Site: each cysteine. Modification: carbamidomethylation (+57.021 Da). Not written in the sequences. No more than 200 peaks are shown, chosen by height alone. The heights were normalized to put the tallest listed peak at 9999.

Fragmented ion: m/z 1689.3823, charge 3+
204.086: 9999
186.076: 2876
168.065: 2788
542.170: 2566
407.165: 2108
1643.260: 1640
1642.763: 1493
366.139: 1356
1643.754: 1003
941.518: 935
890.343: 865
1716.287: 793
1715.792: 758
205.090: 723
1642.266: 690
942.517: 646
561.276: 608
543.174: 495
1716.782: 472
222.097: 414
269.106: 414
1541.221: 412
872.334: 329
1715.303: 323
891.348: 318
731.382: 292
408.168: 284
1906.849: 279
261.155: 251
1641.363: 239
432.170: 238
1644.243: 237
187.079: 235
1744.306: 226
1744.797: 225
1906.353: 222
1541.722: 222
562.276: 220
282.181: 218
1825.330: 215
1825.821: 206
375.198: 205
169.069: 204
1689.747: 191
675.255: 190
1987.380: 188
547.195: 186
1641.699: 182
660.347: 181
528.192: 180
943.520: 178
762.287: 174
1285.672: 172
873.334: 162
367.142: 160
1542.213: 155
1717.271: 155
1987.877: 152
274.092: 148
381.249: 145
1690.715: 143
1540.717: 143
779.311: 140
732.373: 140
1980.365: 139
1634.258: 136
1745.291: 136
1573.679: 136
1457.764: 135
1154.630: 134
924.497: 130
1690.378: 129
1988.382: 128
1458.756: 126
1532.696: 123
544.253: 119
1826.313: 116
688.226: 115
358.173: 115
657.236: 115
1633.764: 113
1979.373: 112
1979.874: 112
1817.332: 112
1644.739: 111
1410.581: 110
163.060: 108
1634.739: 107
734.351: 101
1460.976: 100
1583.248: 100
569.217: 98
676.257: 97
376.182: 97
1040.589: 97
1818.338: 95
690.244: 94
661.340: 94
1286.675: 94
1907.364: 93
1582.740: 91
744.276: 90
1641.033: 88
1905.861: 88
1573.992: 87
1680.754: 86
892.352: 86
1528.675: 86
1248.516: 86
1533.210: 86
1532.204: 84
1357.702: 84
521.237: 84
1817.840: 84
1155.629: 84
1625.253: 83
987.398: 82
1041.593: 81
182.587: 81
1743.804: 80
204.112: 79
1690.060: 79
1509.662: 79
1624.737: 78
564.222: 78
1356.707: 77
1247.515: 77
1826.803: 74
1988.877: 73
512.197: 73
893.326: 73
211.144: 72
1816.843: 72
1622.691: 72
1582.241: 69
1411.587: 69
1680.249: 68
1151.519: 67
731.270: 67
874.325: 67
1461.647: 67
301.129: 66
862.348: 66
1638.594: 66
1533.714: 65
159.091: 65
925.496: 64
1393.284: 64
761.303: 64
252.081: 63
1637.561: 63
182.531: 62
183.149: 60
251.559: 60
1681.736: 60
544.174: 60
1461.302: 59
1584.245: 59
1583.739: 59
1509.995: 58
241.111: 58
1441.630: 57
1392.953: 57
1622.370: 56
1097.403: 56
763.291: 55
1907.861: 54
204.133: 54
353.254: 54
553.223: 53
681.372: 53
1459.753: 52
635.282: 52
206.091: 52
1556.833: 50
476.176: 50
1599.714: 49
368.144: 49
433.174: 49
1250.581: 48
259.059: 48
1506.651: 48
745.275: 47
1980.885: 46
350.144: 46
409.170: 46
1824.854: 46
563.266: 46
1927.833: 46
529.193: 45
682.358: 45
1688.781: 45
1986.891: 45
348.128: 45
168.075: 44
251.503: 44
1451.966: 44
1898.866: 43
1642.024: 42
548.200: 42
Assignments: 168.065 [HexNAc-2H2O]; 169.069 [HexNAc-2H2O iso1]; 183.149 [int. PI-CO]; 186.076 [HexNAc-H2O]; 187.079 [HexNAc-H2O iso1]; 204.086 [HexNAc]; 205.090 [HexNAc iso1]; 206.091 [HexNAc iso2]; 211.144 [int. PI]; 261.155 [y3]; 269.106 [b2]; 274.092 [NeuAc-H2O]; 282.181 [int. PIA]; 301.129 [int. HY]; 358.173 [y4-NH3]; 366.139 [HexHexNAc]; 367.142 [HexHexNAc iso1]; 368.144 [HexHexNAc iso2]; 375.198 [y4]; 381.249 [int. VPIA]; 432.170 [b3]; 433.174 [b3 iso1]; 521.237 [int. PPYY]; 528.192 [Hex2HexNAc]; 529.193 [Hex2HexNAc iso1]; 544.253 [y5-NH3]; 547.195 [b4]; 548.200 [b4 iso1]; 561.276 [y5]; 562.276 [y5 iso1]; 635.282 [int. PPYYN]; 657.236 [HexHexNAcNeuAc]; 660.347 [y6]; 675.255 [b5]; 676.257 [b5 iso1]; 681.372 [int. PIAVWN]; 731.382 [y7]; 734.351 [int. PPYYNV]; 762.287 [b6]; 763.291 [b6 iso1]; 862.348 [a7]; 872.334 [b7-H2O]; 873.334 [b7-H2O iso1]; 890.343 [b7]; 891.348 [b7 iso1]; 892.352 [b7 iso2]; 924.497 [y9-NH3]; 925.496 [y9-NH3 iso1]; 941.518 [y9]; 942.517 [y9 iso1]; 943.520 [y9 iso2]; 1154.630 [y11]; 1155.629 [y11 iso1]; 1285.672 [y12]; 1286.675 [y12 iso1]; 1410.581 [b11]; 1411.587 [b11 iso1]; 1457.764 [y14]; 1458.756 [y14 iso1]; 1459.753 [y14 iso2]; 1540.717 [Y0++]; 1541.221 [Y0++ iso1]; 1541.722 [Y0++ iso2]; 1542.213 [Y0++ iso3]; 1642.266 [Y1++]; 1642.763 [Y1++ iso1]; 1643.260 [Y1++ iso2]; 1643.754 [Y1++ iso3]; 1715.303 [Y1+Fuc++]; 1715.792 [Y1+Fuc++ iso1]; 1716.287 [Y1+Fuc++ iso2]; 1716.782 [Y1+Fuc++ iso3]
Leading candidate: MHYDQSQPPYYNVTAMNVPIAVWNGGK with an N-glycan of about 1986 Da, composition not settled - 90%
Observed mass: 5065.125 Da

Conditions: The enzyme used for digestion was trypsin. Ion dissociation was performed by HCD.